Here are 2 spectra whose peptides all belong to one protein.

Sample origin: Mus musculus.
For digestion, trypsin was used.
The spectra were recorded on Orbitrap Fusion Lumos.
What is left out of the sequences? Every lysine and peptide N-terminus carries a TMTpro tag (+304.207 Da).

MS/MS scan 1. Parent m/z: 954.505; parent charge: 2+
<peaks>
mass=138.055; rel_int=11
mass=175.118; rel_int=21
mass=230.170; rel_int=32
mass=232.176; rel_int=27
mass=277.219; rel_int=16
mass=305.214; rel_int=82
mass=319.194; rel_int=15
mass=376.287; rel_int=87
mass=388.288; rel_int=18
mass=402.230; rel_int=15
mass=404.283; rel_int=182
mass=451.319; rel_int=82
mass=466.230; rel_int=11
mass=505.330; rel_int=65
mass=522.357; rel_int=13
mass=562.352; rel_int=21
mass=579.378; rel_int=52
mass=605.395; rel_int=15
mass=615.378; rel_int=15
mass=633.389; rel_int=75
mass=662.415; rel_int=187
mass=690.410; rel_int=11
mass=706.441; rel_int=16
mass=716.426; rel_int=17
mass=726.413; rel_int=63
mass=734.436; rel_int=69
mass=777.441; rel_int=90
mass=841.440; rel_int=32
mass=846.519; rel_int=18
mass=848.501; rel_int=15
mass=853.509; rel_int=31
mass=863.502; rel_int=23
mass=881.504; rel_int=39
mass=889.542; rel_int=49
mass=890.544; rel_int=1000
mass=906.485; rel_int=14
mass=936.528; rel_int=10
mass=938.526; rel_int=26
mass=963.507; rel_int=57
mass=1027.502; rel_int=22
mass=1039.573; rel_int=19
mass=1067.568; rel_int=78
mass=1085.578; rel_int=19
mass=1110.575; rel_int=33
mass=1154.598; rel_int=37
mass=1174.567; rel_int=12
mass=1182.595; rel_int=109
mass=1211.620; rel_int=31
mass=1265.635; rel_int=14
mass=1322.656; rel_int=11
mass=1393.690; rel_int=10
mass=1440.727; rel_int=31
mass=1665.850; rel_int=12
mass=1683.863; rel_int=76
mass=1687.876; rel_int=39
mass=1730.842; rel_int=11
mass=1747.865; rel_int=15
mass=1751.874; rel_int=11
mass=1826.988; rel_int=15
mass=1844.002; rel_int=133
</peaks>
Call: VTQTFGEN(deam)M(ox)QK (99%)
Ion assignments: 451.319: y1, 579.378: y2, 726.413: y3, 841.440: y4, 1027.502: y6, 1174.567: y7, 404.283: b1, 505.330: b2, 633.389: b3, 734.436: b4, 881.504: b5, 938.526: b6, 1067.568: b7, 1182.595: b8, 562.352: y2-NH3, 662.415: y3-CH4SO, 777.441: y4-CH4SO, 906.485: y5-CH4SO, 963.507: y6-CH4SO, 1110.575: y7-CH4SO, 1211.620: y8-CH4SO, 1440.727: y10-CH4SO, 615.378: b3-H2O, 716.426: b4-H2O, 863.502: b5-H2O, 1265.635: b9-CH4SO, 1393.690: b10-CH4SO, 376.287: a1, 605.395: a3, 706.441: a4, 853.509: a5, 1039.573: a7, 1154.598: a8, 305.214: cleaved tag

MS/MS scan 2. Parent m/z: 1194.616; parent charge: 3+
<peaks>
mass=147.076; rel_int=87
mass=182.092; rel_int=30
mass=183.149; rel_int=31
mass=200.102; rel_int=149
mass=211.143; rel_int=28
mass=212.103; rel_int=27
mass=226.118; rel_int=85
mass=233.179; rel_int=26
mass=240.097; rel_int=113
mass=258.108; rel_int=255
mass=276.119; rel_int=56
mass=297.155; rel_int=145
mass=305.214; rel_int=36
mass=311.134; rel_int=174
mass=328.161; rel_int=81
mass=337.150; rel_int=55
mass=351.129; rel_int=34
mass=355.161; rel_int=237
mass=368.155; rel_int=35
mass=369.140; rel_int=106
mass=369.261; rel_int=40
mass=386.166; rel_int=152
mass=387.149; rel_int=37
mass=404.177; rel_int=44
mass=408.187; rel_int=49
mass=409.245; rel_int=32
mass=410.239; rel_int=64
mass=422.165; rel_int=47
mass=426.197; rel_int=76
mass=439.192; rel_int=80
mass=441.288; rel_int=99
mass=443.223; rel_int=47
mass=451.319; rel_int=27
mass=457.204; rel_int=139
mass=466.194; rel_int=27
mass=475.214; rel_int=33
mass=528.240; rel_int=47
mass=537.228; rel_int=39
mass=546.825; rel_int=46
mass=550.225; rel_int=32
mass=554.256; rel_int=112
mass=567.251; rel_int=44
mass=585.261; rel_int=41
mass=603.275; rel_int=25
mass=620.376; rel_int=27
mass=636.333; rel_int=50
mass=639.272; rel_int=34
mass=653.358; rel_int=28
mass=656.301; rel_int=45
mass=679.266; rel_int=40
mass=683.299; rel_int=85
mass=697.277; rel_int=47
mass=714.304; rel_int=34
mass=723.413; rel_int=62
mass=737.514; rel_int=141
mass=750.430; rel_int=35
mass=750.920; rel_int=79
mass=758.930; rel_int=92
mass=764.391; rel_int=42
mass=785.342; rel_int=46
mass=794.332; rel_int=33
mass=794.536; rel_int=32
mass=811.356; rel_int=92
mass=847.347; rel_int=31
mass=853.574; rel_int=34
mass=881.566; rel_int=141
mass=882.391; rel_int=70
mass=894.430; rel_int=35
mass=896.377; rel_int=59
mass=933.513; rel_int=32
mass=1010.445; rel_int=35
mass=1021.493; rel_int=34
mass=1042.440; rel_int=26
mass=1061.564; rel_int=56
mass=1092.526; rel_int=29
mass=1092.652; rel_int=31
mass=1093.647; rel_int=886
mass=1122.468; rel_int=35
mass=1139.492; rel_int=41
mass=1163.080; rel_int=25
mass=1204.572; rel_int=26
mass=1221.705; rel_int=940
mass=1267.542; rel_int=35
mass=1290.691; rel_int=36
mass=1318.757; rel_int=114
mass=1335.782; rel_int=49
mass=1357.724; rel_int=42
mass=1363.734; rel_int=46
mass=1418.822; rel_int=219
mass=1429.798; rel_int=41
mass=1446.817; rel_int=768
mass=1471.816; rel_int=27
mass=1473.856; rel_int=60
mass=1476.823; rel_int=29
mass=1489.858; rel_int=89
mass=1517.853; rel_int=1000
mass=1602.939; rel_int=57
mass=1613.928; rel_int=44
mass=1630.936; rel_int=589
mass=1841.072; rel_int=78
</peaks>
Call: KGSPDQPQALPLPEQAQEQAQEQAQEQ (99%)
Ion assignments: 147.076: y1, 276.119: y2, 404.177: y3, 475.214: y4, 603.275: y5, 737.514: b1, 369.261: b1++, 794.536: b2, 881.566: b3, 441.288: b3++, 1093.647: b5, 1221.705: b6, 1318.757: b7, 1446.817: b8, 1517.853: b9, 1630.936: b10, 1841.072: b12, 258.108: y2-H2O, 386.166: y3-H2O, 387.149: y3-NH3, 457.204: y4-H2O, 585.261: y5-H2O, 714.304: y6-H2O, 1042.440: y9-NH3, 1429.798: b8-NH3, 750.430: b9-H2O++, 750.920: b9-NH3++, 853.574: a3, 1418.822: a8, 1489.858: a9, 1602.939: a10, 183.149: LP-CO internal, 200.102: QA internal, 211.143: LP internal, 226.118: QP internal, 297.155: PQA internal, 328.161: QAQ internal, 337.150: PEQ-H2O internal, 355.161: PEQ internal, 410.239: PQAL internal, 426.197: PEQA internal, 554.256: PEQAQ internal, 620.376: PQALPL internal, 636.333: PLPEQA internal, 683.299: PEQAQE internal, 305.214: cleaved tag

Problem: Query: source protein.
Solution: Apolipoprotein A-IV (Apoa4, P06728).

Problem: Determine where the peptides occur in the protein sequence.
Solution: VTQTFGENMQK (120-130), KGSPDQPQALPLPEQAQEQAQEQAQEQ (361-387).

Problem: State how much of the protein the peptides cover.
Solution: 38 of 395 residues covered (10%).